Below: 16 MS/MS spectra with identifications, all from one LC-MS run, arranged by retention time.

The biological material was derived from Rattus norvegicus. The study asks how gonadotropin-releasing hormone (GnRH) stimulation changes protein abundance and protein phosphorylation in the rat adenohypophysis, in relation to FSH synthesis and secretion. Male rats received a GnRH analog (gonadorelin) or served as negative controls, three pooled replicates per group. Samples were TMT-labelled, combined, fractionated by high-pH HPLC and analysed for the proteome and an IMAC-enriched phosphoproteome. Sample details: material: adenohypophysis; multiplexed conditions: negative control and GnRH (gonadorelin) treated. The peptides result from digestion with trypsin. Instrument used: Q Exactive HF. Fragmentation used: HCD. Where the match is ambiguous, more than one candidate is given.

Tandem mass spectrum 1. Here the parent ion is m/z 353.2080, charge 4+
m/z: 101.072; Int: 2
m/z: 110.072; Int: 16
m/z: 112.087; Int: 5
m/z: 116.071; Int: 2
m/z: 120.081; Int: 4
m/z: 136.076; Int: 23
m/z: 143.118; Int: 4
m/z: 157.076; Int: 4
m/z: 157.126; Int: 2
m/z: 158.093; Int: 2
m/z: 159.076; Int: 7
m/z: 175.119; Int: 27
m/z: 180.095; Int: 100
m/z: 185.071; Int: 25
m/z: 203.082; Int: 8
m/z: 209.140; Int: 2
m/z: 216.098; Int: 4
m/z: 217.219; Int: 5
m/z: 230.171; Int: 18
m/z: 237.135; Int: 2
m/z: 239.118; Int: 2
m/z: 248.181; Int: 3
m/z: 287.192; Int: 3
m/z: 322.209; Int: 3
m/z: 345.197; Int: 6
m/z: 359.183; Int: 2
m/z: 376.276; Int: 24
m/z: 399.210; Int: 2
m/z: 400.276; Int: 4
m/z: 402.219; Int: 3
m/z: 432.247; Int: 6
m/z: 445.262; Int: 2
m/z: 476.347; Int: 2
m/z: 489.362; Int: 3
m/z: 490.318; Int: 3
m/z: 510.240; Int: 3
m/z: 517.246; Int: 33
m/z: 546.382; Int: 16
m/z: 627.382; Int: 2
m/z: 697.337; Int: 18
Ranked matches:
- [+229.1629]-GLM[+15.9949]HVHNK[+229.1629] (90%)
Matched intensity: 18%; Observed mass: 1408.803 Da
Labelled peaks: 110.072: Imm-H | 230.171: tag ion | 287.192: b1 | 376.276: y1 | 400.276: b2 | 490.318: y2 | 627.382: y3

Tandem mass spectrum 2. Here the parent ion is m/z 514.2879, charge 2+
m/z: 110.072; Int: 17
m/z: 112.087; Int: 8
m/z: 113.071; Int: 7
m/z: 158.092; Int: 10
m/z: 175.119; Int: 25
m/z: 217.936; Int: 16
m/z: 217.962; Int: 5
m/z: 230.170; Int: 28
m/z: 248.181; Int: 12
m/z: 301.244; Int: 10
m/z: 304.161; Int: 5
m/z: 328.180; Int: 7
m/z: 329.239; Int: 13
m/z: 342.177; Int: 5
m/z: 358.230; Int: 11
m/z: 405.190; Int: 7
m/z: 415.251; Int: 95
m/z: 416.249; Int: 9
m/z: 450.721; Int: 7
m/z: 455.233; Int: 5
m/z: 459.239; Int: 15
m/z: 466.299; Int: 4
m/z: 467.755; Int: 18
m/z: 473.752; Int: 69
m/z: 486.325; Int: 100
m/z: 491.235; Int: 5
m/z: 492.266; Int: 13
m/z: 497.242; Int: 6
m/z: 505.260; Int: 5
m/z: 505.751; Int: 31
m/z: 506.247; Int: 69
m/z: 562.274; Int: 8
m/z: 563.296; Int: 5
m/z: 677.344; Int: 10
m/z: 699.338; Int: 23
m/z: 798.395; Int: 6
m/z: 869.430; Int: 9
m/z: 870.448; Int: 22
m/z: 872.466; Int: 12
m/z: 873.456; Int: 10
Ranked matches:
- [+229.1629]-VHGC[+57.0215]LGR (98%)
Matched intensity: 21%; Observed mass: 1026.561 Da
Labelled peaks: 110.072: Imm-H | 112.087: Imm-R-NH3 | 158.092: y1-NH3 | 175.119: y1 | 230.170: tag ion | 301.244: a1 | 329.239: b1 | 342.177: b4++ | 466.299: b2 | 505.260: y4 | 562.274: y5 | 699.338: y6

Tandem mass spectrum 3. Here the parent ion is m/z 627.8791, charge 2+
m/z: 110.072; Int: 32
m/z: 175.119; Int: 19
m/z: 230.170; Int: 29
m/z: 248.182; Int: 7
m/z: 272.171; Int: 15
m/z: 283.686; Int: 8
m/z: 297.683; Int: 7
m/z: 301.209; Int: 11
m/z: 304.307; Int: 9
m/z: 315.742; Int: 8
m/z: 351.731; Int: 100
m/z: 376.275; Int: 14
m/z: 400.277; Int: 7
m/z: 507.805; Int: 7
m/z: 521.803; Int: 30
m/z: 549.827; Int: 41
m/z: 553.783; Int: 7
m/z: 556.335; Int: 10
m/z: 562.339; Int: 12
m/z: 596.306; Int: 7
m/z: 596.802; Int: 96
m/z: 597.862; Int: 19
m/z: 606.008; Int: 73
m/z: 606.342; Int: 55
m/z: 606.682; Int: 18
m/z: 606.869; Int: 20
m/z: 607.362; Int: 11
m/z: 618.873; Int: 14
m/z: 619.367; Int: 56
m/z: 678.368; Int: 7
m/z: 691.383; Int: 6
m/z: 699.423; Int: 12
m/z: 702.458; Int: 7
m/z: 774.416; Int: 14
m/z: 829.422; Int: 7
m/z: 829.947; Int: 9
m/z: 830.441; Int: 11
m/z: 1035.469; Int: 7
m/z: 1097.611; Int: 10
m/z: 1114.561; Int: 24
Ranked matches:
- [+229.1629]-AVLGEQRPR (99%)
Matched intensity: 20%; Observed mass: 1253.744 Da
Labelled peaks: 175.119: y1 | 230.170: tag ion | 272.171: y2 | 301.209: b1 | 400.277: b2 | 556.335: y4 | 618.873: precursor-H2O++ | 619.367: precursor-NH3++ | 699.423: b5

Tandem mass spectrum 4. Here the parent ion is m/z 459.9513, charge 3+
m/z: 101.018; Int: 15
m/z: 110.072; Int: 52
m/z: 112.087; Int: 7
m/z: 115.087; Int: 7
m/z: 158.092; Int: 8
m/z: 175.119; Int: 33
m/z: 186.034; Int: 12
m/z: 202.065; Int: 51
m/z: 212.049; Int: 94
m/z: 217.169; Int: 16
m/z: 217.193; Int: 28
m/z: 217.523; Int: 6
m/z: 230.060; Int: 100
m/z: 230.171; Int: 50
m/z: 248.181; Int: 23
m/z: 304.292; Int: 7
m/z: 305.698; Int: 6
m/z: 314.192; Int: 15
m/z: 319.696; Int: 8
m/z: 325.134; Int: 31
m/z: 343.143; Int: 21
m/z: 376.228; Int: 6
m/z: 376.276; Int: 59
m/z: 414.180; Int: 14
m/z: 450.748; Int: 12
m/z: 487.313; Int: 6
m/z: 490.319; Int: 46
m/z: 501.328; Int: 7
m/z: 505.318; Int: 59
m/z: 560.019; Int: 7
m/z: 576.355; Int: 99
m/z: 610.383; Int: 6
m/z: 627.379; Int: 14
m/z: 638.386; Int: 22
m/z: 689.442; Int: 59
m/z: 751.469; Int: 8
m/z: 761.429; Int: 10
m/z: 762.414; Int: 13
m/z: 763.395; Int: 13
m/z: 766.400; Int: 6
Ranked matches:
- [+229.1629]-LTGHLHNK[+229.1629] (98%)
Matched intensity: 27%; Observed mass: 1376.832 Da
Labelled peaks: 110.072: Imm-H | 230.171: tag ion | 314.192: y3++ | 319.696: b4++ | 376.276: y1 | 490.319: y2 | 501.328: b3 | 627.379: y3 | 638.386: b4 | 751.469: b5

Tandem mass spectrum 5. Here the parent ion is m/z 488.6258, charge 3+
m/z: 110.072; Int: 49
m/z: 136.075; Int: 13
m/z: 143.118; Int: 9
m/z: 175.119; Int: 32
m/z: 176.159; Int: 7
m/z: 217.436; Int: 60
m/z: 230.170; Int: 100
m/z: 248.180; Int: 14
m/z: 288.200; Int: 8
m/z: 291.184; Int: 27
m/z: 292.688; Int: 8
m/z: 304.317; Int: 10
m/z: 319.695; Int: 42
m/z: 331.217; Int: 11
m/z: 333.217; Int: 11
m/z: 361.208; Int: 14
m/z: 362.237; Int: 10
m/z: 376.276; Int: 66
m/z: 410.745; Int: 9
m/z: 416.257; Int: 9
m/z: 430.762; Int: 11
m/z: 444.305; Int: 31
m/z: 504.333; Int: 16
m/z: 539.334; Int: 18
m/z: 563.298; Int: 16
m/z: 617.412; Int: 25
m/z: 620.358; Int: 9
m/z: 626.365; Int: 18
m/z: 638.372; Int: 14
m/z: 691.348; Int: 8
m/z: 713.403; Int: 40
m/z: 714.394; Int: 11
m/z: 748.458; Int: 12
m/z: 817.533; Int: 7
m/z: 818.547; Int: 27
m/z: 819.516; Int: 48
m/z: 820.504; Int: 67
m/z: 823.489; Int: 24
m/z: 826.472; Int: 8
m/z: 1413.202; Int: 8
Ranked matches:
- [+229.1629]-TIHGISSYK[+229.1629] (99%)
Matched intensity: 55%; Observed mass: 1462.856 Da
Labelled peaks: 110.072: Imm-H | 136.075: Imm-Y | 230.170: tag ion | 291.184: b3++ | 319.695: b4++ | 331.217: b1 | 376.276: y1 | 410.745: b6-H2O++ | 444.305: b2 | 539.334: y2 | 626.365: y3 | 638.372: b4 | 713.403: y4 | 820.504: b6-H2O | 826.472: y5

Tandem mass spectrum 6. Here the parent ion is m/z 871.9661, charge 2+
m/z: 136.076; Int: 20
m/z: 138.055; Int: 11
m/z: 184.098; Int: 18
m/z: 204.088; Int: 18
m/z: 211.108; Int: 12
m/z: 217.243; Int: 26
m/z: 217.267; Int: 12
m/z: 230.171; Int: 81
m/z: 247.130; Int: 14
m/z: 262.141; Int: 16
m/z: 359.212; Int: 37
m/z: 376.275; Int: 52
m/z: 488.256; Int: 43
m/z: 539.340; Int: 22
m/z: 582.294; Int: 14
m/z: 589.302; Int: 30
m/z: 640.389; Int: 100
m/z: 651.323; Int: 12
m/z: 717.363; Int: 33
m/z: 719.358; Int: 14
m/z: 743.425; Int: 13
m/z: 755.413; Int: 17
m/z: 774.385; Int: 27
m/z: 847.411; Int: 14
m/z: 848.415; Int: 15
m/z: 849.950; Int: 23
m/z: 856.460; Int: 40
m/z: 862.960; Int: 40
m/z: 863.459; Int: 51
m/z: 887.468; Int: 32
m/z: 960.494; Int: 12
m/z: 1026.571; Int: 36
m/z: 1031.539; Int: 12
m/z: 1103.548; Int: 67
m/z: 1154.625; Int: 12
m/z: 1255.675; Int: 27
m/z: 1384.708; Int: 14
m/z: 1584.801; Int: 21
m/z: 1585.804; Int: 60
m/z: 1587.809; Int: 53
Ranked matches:
- [+229.1629]-EETQGITDTYK[+229.1629] (99%)
Matched intensity: 67%; Observed mass: 1741.918 Da
Labelled peaks: 136.076: Imm-Y | 230.171: tag ion | 359.212: b1 | 376.275: y1 | 488.256: b2 | 539.340: y2 | 589.302: b3 | 640.389: y3 | 717.363: b4 | 755.413: y4 | 774.385: b5 | 856.460: y5 | 862.960: precursor-H2O++ | 863.459: precursor-NH3++ | 887.468: b6 | 1026.571: y7 | 1103.548: b8 | 1154.625: y8 | 1255.675: y9 | 1384.708: y10

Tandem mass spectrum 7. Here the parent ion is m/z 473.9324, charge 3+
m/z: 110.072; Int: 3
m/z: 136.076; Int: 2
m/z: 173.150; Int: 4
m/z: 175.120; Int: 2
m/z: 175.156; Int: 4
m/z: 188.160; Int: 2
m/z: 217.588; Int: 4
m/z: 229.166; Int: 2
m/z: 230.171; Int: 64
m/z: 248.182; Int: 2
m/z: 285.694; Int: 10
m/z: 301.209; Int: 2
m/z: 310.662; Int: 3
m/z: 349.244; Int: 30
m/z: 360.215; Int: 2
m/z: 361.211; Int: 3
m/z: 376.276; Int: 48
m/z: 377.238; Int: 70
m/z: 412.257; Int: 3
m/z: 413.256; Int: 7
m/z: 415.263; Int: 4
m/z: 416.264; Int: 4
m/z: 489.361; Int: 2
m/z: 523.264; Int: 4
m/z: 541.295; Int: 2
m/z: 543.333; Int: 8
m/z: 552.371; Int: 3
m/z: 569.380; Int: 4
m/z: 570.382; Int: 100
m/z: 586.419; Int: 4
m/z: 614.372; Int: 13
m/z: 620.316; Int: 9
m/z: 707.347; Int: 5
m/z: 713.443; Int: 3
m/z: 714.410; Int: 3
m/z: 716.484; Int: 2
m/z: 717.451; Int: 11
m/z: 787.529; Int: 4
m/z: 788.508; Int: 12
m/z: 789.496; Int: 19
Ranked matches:
- [+229.1629]-AIEAVSPGQYR (90%)
Matched intensity: 24%; Observed mass: 1418.775 Da
Labelled peaks: 136.076: Imm-Y | 175.120: y1 | 230.171: tag ion | 301.209: b1 | 310.662: y5++ | 523.264: y4 | 543.333: b3 | 614.372: b4 | 620.316: y5 | 707.347: y6 | 713.443: b5

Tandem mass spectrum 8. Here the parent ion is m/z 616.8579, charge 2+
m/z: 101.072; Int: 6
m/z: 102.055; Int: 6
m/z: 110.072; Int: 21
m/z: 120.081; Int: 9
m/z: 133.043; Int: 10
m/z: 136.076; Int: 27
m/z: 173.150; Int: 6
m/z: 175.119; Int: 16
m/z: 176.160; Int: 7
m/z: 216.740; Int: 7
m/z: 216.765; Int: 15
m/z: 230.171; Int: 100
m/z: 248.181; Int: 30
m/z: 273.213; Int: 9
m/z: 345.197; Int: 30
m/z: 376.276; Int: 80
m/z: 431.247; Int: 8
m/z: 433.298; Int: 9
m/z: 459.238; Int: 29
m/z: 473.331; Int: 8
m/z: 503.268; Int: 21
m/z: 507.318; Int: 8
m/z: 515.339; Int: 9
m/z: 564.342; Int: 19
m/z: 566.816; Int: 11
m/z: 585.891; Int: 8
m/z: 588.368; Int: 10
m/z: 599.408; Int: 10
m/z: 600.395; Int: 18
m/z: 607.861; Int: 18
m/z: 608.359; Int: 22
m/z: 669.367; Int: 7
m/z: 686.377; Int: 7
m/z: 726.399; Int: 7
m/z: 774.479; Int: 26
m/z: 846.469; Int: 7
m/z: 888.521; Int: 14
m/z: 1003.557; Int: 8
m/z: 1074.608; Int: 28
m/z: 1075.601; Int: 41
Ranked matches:
- [+229.1629]-DNPLGMK[+229.1629] (99%)
Matched intensity: 49%; Observed mass: 1231.701 Da
Labelled peaks: 230.171: tag ion | 345.197: b1 | 376.276: y1 | 431.247: a2 | 459.238: b2 | 507.318: y2 | 564.342: y3 | 607.861: precursor-H2O++ | 608.359: precursor-H2O++ M+1 | 726.399: b5 | 774.479: y5 | 888.521: y6

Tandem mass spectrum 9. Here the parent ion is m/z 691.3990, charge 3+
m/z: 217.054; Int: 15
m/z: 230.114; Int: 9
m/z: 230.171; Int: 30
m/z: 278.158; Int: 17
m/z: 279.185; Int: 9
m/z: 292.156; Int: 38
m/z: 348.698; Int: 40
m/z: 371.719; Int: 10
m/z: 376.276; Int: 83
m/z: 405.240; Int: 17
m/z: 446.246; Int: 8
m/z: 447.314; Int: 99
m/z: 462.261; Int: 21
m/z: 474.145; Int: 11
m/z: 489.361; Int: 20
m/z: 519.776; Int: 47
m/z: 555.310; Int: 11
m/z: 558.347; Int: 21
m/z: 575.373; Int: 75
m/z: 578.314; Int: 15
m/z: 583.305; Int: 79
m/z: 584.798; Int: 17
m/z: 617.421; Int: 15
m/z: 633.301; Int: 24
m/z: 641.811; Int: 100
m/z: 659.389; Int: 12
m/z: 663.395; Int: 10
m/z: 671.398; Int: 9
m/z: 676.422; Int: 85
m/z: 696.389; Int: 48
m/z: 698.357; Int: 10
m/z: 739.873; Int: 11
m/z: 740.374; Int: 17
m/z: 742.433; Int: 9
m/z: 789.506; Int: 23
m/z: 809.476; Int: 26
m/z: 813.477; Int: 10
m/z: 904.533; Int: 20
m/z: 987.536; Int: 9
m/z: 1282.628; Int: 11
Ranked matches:
- [+229.1629]-EIQAAASSPAATQQLK[+229.1629] (90%)
Matched intensity: 16%; Observed mass: 2071.175 Da
Labelled peaks: 230.171: tag ion | 376.276: y1 | 489.361: y2 | 617.421: y3 | 671.398: b4 | 742.433: b5 | 813.477: b6 | 987.536: b8

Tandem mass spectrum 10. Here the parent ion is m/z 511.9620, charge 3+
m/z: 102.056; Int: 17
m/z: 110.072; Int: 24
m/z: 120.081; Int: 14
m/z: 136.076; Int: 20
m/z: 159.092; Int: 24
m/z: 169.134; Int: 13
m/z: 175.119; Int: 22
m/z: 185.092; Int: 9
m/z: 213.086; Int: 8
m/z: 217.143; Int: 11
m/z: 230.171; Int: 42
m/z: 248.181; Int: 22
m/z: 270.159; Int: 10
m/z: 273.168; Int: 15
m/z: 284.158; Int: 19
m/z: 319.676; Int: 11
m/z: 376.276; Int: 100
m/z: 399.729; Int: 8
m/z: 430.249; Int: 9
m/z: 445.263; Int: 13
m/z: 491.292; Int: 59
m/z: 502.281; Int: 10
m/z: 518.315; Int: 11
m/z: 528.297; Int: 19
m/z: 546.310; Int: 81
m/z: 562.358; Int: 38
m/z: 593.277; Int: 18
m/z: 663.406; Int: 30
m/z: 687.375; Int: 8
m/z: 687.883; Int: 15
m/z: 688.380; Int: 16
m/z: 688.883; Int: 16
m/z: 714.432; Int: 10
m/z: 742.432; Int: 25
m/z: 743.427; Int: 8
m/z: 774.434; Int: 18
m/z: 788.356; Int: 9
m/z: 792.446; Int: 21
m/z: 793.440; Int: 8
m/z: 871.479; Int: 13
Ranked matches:
- [+229.1629]-TNTPVETWK[+229.1629] (99%)
Matched intensity: 55%; Observed mass: 1532.864 Da
Labelled peaks: 102.056: Imm-E | 159.092: Imm-W | 230.171: tag ion | 273.168: y2-NH3++ | 376.276: y1 | 445.263: b2 | 518.315: a3 | 528.297: b3-H2O | 546.310: b3 | 562.358: y2 | 663.406: y3 | 742.432: b5 | 774.434: y4-H2O | 792.446: y4 | 871.479: b6

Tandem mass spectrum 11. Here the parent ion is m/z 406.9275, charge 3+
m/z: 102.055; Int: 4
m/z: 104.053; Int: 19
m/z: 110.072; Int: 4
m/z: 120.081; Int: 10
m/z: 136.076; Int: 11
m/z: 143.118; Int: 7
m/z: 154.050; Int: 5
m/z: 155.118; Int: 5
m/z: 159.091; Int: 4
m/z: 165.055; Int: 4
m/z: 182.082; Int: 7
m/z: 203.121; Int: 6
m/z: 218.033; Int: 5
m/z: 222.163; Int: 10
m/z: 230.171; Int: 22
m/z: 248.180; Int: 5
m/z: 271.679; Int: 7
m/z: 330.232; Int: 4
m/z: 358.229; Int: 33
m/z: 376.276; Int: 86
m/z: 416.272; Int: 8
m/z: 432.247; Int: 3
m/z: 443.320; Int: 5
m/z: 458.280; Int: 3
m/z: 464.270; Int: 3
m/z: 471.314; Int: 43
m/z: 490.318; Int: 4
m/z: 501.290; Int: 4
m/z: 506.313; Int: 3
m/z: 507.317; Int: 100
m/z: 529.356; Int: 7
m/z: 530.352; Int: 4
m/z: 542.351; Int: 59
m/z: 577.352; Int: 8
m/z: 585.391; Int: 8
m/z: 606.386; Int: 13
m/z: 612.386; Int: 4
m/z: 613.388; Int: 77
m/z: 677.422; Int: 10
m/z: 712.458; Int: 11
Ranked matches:
- [+229.1629]-QIAAVMK[+229.1629] (99%)
Matched intensity: 77%; Observed mass: 1217.761 Da
Labelled peaks: 104.053: Imm-M | 230.171: tag ion | 330.232: a1 | 358.229: b1 | 376.276: y1 | 443.320: a2 | 471.314: b2 | 507.317: y2 | 542.351: b3 | 585.391: a4 | 606.386: y3 | 613.388: b4 | 677.422: y4 | 712.458: b5

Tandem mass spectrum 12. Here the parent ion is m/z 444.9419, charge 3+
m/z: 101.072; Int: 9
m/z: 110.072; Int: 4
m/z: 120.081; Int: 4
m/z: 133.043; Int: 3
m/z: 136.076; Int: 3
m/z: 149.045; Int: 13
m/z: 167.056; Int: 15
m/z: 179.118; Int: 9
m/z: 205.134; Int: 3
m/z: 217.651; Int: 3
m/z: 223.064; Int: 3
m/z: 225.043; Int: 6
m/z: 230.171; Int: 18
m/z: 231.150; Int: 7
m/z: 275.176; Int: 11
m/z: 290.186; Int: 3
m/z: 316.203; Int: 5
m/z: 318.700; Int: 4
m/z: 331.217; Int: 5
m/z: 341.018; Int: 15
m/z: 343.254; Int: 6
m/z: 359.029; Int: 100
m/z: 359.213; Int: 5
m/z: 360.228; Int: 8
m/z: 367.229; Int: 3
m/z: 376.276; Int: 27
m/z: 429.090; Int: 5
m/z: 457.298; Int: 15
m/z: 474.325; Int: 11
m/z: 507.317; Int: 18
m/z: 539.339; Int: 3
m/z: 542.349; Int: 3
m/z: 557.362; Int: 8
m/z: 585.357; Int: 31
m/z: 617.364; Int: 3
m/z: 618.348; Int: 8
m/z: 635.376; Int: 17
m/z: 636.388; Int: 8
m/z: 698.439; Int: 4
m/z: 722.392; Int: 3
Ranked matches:
- [+229.1629]-INQIQMK[+229.1629] (99%)
Matched intensity: 38%; Observed mass: 1331.804 Da
Labelled peaks: 101.072: Imm-Q | 230.171: tag ion | 343.254: b1 | 376.276: y1 | 457.298: b2 | 507.317: y2 | 557.362: a3 | 585.357: b3 | 617.364: y3-H2O | 618.348: y3-NH3 | 635.376: y3 | 698.439: b4

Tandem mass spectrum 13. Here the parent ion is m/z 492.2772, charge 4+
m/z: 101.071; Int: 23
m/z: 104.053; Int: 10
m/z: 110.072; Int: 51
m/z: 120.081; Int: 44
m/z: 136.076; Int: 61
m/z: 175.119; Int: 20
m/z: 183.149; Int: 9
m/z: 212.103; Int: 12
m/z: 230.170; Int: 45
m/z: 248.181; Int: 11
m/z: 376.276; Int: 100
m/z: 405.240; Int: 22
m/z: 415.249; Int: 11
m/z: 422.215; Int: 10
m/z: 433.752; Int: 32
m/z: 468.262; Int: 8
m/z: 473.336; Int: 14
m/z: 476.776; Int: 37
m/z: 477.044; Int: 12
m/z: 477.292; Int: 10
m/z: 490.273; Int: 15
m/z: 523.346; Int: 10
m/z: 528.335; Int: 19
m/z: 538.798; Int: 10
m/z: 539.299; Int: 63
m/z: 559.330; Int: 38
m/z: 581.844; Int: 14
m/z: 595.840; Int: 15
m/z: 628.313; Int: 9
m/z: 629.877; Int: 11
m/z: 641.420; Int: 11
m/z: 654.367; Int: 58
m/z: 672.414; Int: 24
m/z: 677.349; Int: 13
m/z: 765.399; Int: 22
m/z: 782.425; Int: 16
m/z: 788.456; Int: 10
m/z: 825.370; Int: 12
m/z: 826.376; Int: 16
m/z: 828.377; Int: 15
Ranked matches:
- [+229.1629]-GQILM[+15.9949]PNIGYGSNK[+229.1629] (90%)
Matched intensity: 31%; Observed mass: 1965.080 Da
Labelled peaks: 101.071: Imm-Q | 104.053: Imm-M | 136.076: Imm-Y | 230.170: tag ion | 376.276: y1 | 415.249: b2 | 528.335: b3 | 641.420: b4 | 788.456: b5

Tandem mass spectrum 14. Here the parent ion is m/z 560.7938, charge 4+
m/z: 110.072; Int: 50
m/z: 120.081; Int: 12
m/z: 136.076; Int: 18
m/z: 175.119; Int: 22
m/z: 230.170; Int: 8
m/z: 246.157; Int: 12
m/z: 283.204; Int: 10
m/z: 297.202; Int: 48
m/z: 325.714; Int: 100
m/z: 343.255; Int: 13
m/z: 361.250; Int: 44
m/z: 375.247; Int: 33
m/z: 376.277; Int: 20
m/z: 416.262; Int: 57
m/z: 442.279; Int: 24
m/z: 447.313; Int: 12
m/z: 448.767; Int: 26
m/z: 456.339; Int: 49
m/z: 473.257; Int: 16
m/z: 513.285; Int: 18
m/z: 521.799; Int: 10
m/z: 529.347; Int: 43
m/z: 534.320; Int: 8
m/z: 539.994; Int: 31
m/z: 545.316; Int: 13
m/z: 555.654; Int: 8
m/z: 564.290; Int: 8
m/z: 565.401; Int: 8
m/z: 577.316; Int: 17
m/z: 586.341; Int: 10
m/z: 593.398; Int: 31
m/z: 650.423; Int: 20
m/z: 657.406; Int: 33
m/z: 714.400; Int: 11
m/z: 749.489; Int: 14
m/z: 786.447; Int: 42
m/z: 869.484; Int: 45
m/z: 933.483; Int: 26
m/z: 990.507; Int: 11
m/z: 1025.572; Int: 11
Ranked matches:
- [+229.1629]-NEIPFLC[+57.0215]HSSTDYAK[+229.1629] (90%)
Matched intensity: 15%; Observed mass: 2239.146 Da
Labelled peaks: 110.072: Imm-H | 120.081: Imm-F | 136.076: Imm-Y | 230.170: tag ion | 376.277: y1 | 447.313: y2 | 473.257: b2 | 586.341: b3

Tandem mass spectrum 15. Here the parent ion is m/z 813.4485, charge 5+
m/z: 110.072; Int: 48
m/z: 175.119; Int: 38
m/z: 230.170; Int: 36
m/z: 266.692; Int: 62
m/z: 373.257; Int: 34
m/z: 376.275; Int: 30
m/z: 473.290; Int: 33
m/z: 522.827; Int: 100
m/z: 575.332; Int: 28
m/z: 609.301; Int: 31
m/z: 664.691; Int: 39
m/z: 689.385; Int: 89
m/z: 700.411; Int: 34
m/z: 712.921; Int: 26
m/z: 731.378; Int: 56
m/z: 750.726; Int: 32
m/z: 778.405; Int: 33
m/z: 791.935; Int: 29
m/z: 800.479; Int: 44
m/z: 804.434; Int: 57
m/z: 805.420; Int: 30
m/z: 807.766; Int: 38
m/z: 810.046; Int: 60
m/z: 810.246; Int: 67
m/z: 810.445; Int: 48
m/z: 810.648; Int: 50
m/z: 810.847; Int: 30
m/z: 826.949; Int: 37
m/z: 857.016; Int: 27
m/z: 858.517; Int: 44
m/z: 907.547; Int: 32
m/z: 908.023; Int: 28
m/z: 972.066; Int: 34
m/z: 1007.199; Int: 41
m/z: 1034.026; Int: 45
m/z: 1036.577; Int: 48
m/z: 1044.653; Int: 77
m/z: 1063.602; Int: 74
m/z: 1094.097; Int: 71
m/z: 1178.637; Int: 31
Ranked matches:
- [+229.1629]-K[+229.1629]SEAAVPPWVESHDEETIQQQILALSADK[+229.1629]R (90%)
Matched intensity: 62%; Observed mass: 4062.206 Da
Labelled peaks: 110.072: Imm-H | 175.119: y1 | 230.170: tag ion | 266.692: y2++ | 473.290: b5++ | 522.827: b6++ | 609.301: internal PPWVE | 664.691: b14+++ | 712.921: b9++ | 750.726: b16+++ | 800.479: y12++ | 804.434: y19+++ | 810.046: precursor-NH3^5 | 810.246: precursor-NH3^5 M+1 | 810.445: precursor-NH3^5 M+2 | 810.648: precursor-NH3^5 M+3 | 857.016: y13++ | 907.547: y14++ | 972.066: y15++ | 1007.199: y24+++ | 1036.577: y16++ | 1044.653: b6 | 1094.097: y17++

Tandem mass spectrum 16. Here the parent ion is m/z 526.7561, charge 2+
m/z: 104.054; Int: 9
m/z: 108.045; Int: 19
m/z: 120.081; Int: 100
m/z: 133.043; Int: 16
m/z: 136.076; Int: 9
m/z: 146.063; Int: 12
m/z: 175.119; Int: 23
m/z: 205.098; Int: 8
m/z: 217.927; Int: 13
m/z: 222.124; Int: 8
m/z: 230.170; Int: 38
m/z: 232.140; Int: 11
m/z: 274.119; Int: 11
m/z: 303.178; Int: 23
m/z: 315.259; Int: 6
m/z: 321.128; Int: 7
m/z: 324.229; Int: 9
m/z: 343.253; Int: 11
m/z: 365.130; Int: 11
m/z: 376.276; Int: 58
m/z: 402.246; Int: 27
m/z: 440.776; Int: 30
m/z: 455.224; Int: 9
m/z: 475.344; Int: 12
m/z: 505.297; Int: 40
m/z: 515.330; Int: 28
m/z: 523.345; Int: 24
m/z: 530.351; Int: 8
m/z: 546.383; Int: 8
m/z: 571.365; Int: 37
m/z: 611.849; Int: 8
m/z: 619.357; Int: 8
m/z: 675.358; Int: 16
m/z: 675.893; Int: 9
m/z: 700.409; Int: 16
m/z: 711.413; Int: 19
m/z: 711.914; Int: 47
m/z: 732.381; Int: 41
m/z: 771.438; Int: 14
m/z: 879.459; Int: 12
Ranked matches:
- [+42.0106]-MFGC[+57.0215]LVAGR (99%)
Matched intensity: 41%; Observed mass: 1051.498 Da
Labelled peaks: 104.054: Imm-M | 120.081: Imm-F | 133.043: Imm-C(cam) | 146.063: a1 | 175.119: y1 | 232.140: y2 | 303.178: y3 | 321.128: b2 | 365.130: internal FGC[+57.0215] | 402.246: y4 | 515.330: y5 | 675.358: y6 | 732.381: y7 | 879.459: y8